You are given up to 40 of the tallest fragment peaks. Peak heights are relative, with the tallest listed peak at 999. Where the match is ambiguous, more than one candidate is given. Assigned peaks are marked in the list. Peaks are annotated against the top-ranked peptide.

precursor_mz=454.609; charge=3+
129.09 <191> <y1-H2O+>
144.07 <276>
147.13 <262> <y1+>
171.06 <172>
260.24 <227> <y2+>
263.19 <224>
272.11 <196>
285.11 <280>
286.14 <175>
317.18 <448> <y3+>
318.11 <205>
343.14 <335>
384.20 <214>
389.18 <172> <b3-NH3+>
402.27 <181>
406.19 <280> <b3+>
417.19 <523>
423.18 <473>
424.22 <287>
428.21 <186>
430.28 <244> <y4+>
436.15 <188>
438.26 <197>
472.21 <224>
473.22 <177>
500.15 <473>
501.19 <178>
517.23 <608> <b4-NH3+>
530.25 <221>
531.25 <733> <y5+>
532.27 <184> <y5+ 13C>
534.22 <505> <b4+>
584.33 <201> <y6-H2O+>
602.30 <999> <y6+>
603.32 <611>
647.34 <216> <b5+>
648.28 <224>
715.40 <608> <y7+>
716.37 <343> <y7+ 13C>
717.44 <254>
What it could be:
* KYNQILATLGIK, 0.99
Molecular formula: C63H108N16O17; Theoretical neutral mass: 1360.8078 Da; Cleavages seen: 9 of 11; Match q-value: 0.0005; Protein match: Phycobiliprotein ApcE (Tery_2210, Q112Y5); Location: 837-848; Protein's organism: Trichodesmium erythraeum; Precursor neutral mass: 1360.805 Da

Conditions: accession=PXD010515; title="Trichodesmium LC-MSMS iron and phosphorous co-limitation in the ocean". Sampled organism(s): Trichodesmium erythraeum IMS101. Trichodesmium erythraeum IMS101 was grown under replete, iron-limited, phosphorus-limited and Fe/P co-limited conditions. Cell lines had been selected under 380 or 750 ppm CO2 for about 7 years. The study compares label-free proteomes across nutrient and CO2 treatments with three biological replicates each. Sample details: strain: IMS101. Enzyme used for proteolysis: trypsin. The instrument used was Orbitrap Fusion. Fragments were measured at unit resolution, so match them within 0.5 m/z.